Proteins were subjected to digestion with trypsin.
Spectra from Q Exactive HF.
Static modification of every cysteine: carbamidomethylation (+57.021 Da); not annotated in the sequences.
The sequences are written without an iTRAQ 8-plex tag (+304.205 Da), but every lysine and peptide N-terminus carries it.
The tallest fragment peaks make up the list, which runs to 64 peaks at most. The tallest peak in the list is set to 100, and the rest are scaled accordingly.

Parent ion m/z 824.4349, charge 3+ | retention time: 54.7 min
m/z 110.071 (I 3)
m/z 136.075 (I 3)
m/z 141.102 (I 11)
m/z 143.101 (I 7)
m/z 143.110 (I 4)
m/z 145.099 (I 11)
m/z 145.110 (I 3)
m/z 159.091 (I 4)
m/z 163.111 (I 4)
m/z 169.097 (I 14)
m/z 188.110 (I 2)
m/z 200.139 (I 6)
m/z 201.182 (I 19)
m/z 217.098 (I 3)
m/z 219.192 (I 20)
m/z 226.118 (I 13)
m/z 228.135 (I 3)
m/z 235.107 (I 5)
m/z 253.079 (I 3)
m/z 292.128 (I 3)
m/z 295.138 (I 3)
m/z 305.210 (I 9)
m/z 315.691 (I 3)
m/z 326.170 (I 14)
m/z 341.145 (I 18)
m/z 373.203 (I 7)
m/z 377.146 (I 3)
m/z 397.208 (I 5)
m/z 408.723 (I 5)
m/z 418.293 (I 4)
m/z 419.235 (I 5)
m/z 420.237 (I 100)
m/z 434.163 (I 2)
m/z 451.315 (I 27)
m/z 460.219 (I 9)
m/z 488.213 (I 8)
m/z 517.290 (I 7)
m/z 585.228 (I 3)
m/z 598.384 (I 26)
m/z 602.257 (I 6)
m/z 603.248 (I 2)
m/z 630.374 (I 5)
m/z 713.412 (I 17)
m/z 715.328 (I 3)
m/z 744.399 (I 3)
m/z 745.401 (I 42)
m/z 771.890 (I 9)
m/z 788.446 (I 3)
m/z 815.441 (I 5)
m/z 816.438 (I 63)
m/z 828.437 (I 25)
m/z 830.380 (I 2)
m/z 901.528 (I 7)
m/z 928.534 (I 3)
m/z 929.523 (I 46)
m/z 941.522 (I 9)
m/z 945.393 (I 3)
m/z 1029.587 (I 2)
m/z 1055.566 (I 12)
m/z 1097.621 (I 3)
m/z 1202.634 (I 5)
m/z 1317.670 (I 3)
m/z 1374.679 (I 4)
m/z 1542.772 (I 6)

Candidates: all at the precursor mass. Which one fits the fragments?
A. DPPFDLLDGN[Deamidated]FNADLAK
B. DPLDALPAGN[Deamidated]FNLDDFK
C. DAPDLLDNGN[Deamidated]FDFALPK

B, that is, DPLDALPAGN[Deamidated]FNLDDFK. Matched fragment ions of the b and y series: 3 for A, 18 for B and 7 for C.

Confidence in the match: secure, 98%
Fragment assignments:
- internal-PA-CO, 141.102
- internal-PA, 169.097
- internal-NL-CO, 200.139
- internal-PAG, 226.118
- internal-NL, 228.135
- whole tag, 305.210
- internal-PLD, 326.170
- internal-PAGN[Deamidated], 341.145
- internal-N[Deamidated]FN, 377.146
- internal-PLDA, 397.208
- b1, 420.237
- internal-GN[Deamidated]FN, 434.163
- y1, 451.315
- internal-PAGN[Deamidated]F, 488.213
- b2, 517.290
- y2, 598.384
- internal-PAGN[Deamidated]FN, 602.257
- b3, 630.374
- y3, 713.412
- b4, 745.401
- y11++, 771.890
- a5, 788.446
- b5, 816.438
- y4, 828.437
- a6, 901.528
- b6, 929.523
- y5, 941.522
- y6, 1055.566
- b8, 1097.621
- y7, 1202.634
- y8, 1317.670
- y9, 1374.679
- y11, 1542.772